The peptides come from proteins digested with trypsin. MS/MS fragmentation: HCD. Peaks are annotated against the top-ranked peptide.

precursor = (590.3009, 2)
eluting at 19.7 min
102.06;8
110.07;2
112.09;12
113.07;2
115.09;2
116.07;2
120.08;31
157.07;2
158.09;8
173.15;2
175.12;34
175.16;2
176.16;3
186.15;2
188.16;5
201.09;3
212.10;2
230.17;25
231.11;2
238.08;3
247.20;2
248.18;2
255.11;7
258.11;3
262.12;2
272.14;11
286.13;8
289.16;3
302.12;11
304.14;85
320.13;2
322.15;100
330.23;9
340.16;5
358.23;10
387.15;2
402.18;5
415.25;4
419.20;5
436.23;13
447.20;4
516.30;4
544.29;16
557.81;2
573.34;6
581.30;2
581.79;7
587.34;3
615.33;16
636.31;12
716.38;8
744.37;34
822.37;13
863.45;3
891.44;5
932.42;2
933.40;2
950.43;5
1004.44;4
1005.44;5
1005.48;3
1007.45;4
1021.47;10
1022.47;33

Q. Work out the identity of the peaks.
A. 102.06 is E immonium, 112.09 is R-NH3 immonium, 120.08 is F immonium, 158.09 is y1-NH3, 175.12 is y1, 230.17 is whole tag, 258.11 is internal GEA, 272.14 is y2-NH3, 289.16 is y2, 330.23 is a1, 358.23 is b1, 387.15 is internal GEAE, 415.25 is b2, 419.20 is y3-NH3, 436.23 is y3, 516.30 is a3, 544.29 is b3, 581.30 is precursor-H2O^2, 581.79 is precursor-NH3^2, 587.34 is a4, 615.33 is b4, 636.31 is y5, 716.38 is a5, 744.37 is b5, 822.37 is y7, 863.45 is a6, 891.44 is b6, 1005.48 is b7

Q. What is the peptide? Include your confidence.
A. (+229.16)-QGEAEFNR
Probability correct: 0.99

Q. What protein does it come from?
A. Alpha-actinin-4 (ACTN4, O43707), residues 806 to 813.

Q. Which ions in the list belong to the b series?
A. b1, b2, b3, b4, b5, b6 and b7.